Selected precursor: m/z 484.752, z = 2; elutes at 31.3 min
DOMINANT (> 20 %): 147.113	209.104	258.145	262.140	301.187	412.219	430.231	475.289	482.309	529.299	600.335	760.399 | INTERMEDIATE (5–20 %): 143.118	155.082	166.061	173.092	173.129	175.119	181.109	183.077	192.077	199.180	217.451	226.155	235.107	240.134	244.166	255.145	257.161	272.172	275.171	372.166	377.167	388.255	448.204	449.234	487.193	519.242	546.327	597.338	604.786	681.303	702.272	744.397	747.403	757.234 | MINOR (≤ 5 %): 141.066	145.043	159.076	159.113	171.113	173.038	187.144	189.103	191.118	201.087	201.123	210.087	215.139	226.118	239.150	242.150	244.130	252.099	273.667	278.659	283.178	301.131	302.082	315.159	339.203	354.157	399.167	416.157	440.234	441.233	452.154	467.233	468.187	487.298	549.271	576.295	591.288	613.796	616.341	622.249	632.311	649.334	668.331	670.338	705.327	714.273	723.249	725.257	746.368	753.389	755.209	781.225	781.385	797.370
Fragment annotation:
175.12,y1
272.17,y2
482.31,y4
597.34,y5
760.40,y6
449.23,y7++
209.10,b2
372.17,b3
487.19,b4
255.15,y2-NH3
354.16,b3-H2O
181.11,a2
416.16,HYD internal
Peptide: AHYDPLPR
P(correct): 99%
Runners-up: nothing close
Modified residues: none | Molecular formula: C44H65N13O12 | Explained intensity: 26% | Cleavages seen: 6 of 7 | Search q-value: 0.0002 | Taxon: Bos taurus | Neutral mass: 967.489 Da

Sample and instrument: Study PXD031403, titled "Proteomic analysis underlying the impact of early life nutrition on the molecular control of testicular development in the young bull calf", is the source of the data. The sample is from Bos taurus. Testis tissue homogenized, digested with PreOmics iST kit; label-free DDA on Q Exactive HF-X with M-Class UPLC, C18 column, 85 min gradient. The protease here was trypsin. The spectra were recorded with HCD fragmentation.